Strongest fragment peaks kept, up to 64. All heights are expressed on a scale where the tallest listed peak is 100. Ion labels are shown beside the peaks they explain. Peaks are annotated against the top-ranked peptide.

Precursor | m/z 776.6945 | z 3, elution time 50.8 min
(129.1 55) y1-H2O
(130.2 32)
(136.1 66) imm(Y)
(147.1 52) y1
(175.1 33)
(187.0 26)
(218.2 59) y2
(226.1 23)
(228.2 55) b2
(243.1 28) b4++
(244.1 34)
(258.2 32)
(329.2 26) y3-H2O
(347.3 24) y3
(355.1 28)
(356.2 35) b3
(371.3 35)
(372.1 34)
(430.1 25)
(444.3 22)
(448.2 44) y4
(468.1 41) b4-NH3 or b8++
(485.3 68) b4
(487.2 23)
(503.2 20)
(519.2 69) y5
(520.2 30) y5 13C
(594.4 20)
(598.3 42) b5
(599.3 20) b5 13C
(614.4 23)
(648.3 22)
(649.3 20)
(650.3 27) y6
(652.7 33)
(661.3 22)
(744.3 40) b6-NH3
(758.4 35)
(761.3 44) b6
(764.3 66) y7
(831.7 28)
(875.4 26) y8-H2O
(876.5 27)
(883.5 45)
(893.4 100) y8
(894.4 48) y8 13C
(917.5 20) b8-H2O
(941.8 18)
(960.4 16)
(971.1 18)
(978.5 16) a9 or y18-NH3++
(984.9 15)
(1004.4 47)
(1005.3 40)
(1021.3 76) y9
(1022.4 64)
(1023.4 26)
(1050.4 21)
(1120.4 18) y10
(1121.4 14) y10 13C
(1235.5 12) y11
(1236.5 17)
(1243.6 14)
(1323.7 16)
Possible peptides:
1. INQELYSSASDVQENMATEAK 99%
PTMs: none | Elemental formula: C96H154N26O39S | Theoretical neutral mass: 2327.0587 Da | Precursor error: +1.3 ppm | Intensity explained: 56% | Bonds covered: 16 of 20 | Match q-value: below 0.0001 | Observed mass: 2327.062 Da

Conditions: This sample is of Xenopus laevis origin. Sample details: material: egg extract; extract: biotinylated H3.3 N-terminal tail peptide pull-down, streptavidin beads. The proteins were cleaved with trypsin. Instrument and fragmentation method: Orbitrap Fusion, HCD. Fragments were measured at unit resolution, so match them within 0.5 m/z.